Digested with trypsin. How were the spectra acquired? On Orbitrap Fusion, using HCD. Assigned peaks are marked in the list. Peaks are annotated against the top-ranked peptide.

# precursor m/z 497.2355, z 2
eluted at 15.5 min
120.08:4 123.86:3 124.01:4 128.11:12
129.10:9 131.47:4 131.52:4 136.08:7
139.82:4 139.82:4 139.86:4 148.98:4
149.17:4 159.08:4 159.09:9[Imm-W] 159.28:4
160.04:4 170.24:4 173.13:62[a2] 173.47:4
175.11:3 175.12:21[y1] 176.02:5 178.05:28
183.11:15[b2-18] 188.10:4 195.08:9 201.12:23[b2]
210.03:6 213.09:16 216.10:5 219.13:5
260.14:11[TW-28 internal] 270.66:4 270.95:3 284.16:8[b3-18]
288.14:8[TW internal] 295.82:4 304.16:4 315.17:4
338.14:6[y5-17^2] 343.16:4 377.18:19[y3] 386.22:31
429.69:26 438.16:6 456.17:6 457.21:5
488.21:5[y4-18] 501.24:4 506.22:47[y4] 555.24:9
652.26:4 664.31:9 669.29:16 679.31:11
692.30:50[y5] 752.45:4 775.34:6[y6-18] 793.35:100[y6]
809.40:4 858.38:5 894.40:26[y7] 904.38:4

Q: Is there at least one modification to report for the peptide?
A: No modification to report.

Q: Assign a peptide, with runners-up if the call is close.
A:
1) VTTWESDR (99%)